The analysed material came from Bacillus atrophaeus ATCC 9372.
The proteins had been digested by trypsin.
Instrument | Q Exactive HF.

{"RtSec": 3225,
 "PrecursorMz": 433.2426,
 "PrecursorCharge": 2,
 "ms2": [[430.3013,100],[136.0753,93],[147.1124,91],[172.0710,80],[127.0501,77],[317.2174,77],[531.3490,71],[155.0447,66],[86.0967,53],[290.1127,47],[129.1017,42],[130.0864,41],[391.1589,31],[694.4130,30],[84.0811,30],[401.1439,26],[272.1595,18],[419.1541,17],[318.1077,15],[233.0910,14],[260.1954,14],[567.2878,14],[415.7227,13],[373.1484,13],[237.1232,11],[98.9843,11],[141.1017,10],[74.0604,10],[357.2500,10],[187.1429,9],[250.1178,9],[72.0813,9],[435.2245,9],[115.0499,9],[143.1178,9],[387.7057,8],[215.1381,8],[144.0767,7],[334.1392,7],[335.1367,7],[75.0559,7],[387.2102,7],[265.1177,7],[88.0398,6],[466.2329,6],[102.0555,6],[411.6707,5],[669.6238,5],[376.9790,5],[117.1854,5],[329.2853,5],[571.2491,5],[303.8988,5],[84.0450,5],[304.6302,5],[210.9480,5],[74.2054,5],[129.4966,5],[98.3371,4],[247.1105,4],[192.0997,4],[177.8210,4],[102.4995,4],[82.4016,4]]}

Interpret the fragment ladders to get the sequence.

Taking the precursor at m/z 433.2426 with its charge of 2+, we get a neutral mass of 864.471 Da.

y ions in order from the C-terminus, measured from water plus a proton (19.018):
y1 147.1124: +128.0946 = K
y2 260.1954: +113.0830 = L/I
y3 317.2174: +57.0220 = G
y4 430.3013: +113.0839 = L/I
y5 531.3490: +101.0477 = T
y6 694.4130: +163.0640 = Y
Last y -> MH+ (whole peptide): 171.06 = maybe G + N; order not shown

Reading from the N-terminal end, the b series starts at a proton (1.007):
b2 172.0710: +171.0637 = maybe G + N; order not shown
b3 335.1367: +163.0657 = Y

Partial sequence: <171.0637>YTLGLK. L stands for leucine or isoleucine, which have the same mass.

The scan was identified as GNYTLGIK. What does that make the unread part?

171.0637 = GN (calculated 171.064)
The peptide's calculated mass is 864.471 Da.

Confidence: 99%
Fragment assignments: y4 (430.3013), imm Y (136.0753), y1 (147.1124), b2 (172.0710), y3 (317.2174), y5 (531.3490), b2-NH3 (155.0447), imm L/I (86.0967), y1-H2O (129.1017), y1-NH3 (130.0864), y6 (694.4130), imm K-NH3 (84.0811), int. TLG (272.1595), b4-NH3 (419.1541), b3-NH3 (318.1077), y2 (260.1954), int. YT-CO (237.1232), imm T (74.0604), int. TL-CO (187.1429), int. YTLG (435.2245), int. TL (215.1381), a2 (144.0767), b3 (335.1367), int. YT (265.1177)